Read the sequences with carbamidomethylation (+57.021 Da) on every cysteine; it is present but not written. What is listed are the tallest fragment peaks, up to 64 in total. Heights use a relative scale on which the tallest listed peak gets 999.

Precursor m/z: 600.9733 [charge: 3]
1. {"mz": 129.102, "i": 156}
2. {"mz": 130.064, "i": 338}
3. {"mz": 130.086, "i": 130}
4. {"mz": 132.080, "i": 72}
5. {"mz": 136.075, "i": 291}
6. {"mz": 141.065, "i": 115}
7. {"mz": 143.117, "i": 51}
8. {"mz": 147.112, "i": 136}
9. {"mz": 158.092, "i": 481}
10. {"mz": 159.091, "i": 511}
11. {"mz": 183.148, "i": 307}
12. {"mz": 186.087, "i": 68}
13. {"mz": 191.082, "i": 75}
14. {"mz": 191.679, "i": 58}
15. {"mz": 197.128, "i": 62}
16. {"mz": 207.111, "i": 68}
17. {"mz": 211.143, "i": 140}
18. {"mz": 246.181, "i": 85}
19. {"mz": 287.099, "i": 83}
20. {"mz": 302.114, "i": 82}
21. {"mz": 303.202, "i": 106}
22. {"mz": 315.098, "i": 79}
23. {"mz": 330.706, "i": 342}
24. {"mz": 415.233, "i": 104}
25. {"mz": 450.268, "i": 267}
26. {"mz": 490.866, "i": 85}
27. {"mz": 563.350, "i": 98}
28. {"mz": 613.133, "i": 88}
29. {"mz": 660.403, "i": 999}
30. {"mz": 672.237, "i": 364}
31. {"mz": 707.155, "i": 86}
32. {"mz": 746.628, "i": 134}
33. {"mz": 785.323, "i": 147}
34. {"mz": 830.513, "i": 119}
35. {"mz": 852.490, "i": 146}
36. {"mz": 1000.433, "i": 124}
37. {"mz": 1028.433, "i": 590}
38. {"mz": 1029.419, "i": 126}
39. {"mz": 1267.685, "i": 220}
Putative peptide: NAYWDLWGLPLFGVK and a sodium ion in place of a proton (+21.982 Da), position not fixed by the fragments (prob. 90%)
Observed mass: 1799.898 Da
Peaks accounted for:
129.102,y_1-H2O
130.086,y_1-NH3
136.075,Y immonium
147.112,y_1
158.092,a_2
159.091,W immonium
183.148,int. LP-CO
186.087,b_2
211.143,int. LP
246.181,y_2
303.202,y_3
330.706,y_6(2+)
415.233,int. PLFG
450.268,y_4
563.350,y_5
660.403,y_6
672.237,b_5
785.323,b_6
830.513,y_8
1000.433,a_8
1028.433,b_8

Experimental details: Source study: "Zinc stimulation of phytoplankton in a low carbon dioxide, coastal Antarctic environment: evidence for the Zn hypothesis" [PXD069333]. The sample: organism: marine phytoplankton community (marine metagenome); material: seawater particulate biomass on GFF filter; setting: coastal Antarctic surface ocean, shipboard incubation; treatment: iron + zinc. Digestion enzyme: trypsin. Spectra were acquired on Orbitrap Fusion.